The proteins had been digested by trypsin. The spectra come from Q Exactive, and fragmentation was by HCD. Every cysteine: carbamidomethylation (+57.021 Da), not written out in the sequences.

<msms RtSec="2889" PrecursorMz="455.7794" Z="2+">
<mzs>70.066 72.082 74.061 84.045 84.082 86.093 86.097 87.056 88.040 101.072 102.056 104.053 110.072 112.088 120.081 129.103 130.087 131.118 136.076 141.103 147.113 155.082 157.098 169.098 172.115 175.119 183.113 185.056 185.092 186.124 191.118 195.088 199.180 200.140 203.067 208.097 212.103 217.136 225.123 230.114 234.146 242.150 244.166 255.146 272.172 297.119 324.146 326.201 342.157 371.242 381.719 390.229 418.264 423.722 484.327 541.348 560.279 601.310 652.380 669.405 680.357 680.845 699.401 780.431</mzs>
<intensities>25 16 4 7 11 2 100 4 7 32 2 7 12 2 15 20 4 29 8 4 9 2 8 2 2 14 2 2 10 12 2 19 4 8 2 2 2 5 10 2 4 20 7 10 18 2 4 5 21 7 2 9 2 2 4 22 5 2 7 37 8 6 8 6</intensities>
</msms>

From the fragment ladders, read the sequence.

Precursor m/z 455.7794, charge 2+, neutral mass 909.544 Da.

y ladder from the C-terminus, baseline water + proton = 19.018:
y1 175.119: +156.101 = R
y2 272.172: +97.053 = P
y3 371.242: +99.070 = V
y4 484.327: +113.085 = L/I
y5 541.348: +57.021 = G
y6 669.405: +128.057 = Q
From the final y ion to the whole peptide (MH+): 241.15 = a gap, perhaps L/I + Q

From these steps alone: <241.15>QGLVPR. Read L as L or I.

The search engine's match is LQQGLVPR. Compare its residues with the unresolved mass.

LQ weighs 241.143, for the gap of 241.15.
Total: 909.540 Da calculated, 909.544 Da from the precursor.

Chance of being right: 0.99
Fragment matches: 70.066: immonium P; 72.082: immonium V; 84.045: immonium Q-NH3; 86.097: immonium L/I; 101.072: immonium Q; 112.088: immonium R-NH3; 175.119: y1; 225.123: b2-NH3; 242.150: b2; 255.146: y2-NH3; 272.172: y2; 371.242: y3; 484.327: y4; 541.348: y5; 652.380: y6-NH3; 669.405: y6; 780.431: y7-NH3